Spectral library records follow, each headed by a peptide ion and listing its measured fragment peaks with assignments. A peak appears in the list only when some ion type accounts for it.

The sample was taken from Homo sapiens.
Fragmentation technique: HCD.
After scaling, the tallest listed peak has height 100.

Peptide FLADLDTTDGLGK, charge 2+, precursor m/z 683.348
120.081	100	Imm-F
129.102	22	y1-H2O
130.086	5	y1-NH3
143.117	1	internal-GL-CO
147.112	9	y1
157.133	4	internal-LA-CO
159.076	3	internal-AD-CO
171.112	2	internal-GL
185.128	3	internal-LA
186.123	3	y2-H2O
187.071	2	internal-AD
187.107	1	y2-NH3
201.123	27	internal-DL-CO
204.134	10	y2
228.133	4	internal-GLG
229.117	8	internal-DL
233.164	87	a2
261.159	40	b2
286.138	3	internal-DGL
300.154	7	internal-LAD
317.217	3	y3
332.195	3	b3
374.238	17	y4
447.225	6	b4
489.267	6	y5
590.316	6	y6
673.348	1	y7-H2O
691.360	12	y7
806.387	17	y8
919.471	11	y9
1034.497	14	y10
1087.529	4	y11-H2O
1105.534	36	y11
1218.613	2	y12
Estimated confidence: 99%

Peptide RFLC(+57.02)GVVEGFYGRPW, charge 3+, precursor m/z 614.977
201.123	6	internal-VE-CO
205.097	4	y1
214.130	3	internal-GR
229.118	13	internal-VE
286.140	4	internal-VEG
302.150	23	y2
304.177	1	b2
317.660	4	b5^2+
339.671	7	y5^2+
367.195	5	b6^2+
377.192	9	internal-YGR
413.207	1	y6^2+
416.728	2	b7^2+
417.261	4	b3
458.250	4	y3
481.251	2	b8^2+
515.273	64	y4
524.263	2	internal-FYGR
577.294	10	b4
606.319	4	a5
634.312	46	b5
678.335	73	y5
705.386	32	a6
733.381	100	b6
771.386	10	b13^2+
804.455	19	a7
825.404	24	y6
832.449	41	b7
882.425	73	y7
933.491	5	a8
961.492	14	b8
990.514	4	a9
993.456	9	y8-H2O
1011.467	49	y8
1018.512	36	b9
1110.534	14	y9
1137.581	8	a10
1165.582	11	b10
Estimated confidence: 99%